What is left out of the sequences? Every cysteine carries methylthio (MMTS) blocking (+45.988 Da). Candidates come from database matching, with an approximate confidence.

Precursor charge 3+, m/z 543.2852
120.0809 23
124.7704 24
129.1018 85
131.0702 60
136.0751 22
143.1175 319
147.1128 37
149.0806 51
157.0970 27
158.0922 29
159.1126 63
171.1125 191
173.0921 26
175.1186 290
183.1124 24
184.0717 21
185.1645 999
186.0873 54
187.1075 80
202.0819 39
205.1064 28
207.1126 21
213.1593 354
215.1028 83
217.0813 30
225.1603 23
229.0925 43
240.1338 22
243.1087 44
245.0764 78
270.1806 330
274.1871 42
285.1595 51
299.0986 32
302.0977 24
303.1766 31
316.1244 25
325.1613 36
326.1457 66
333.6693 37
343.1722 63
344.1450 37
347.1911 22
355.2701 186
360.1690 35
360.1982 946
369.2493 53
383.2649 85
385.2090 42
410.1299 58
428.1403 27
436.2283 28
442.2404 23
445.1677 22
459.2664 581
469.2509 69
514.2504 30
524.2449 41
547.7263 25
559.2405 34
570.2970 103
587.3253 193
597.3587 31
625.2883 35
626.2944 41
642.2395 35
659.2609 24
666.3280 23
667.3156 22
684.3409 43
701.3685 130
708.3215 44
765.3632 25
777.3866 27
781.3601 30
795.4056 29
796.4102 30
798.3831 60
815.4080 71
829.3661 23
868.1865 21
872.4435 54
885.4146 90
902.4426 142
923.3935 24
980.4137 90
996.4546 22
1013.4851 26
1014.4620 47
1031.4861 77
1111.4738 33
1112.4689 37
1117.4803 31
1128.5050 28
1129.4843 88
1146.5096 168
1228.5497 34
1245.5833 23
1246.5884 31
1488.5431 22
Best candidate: LVGIVDESNNQVGQR
Certainty: 99%
Modifications: none | Molecular formula: C67H114N22O25 | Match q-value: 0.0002 | From protein: SART-1 family protein DOT2 (AXG93_4776s1070, A0A176VUA6) | Protein positions: 793-807 | Organism: Marchantia polymorpha | Precursor neutral mass: 1626.834 Da | Order not shown by the fragments: L1-V2
Assigned peaks:
175.12,y1 +R
303.18,y2 +Q
360.20,y3 +G
459.27,y4 +V
587.33,y5 +Q
701.37,y6 +N
815.41,y7 +N
902.44,y8 +S
1031.49,y9 +E
1146.51,y10 +D
1245.58,y11 +V
213.16,b2 +LV
270.18,b3 +G
383.26,b4 +I
597.36,b6 +VD
158.09,y1-NH3
343.17,y3-NH3
442.24,y4-NH3
570.30,y5-NH3
684.34,y6-NH3
798.38,y7-NH3
885.41,y8-NH3
1014.46,y9-NH3
1128.51,y10-H2O
1129.48,y10-NH3
1228.55,y11-NH3
185.16,a2
355.27,a4
129.10,internal VG-CO
143.12,internal GI-CO
157.10,internal VG
171.11,internal GI
184.07,internal SN-H2O
186.09,internal GQ
187.11,internal VD-CO
202.08,internal SN
215.10,internal VD
217.08,internal ES
229.09,internal NN
243.11,internal NQ
245.08,internal DE
316.12,internal SNN
344.15,internal VDE
369.25,internal VGIV
385.21,internal GIVD
445.17,internal ESNN
1246.59,y11 iso1

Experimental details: Species of origin: Marchantia polymorpha. Protein cleavage by trypsin. MS2 spectra: HCD, acquired on Orbitrap Exploris 480.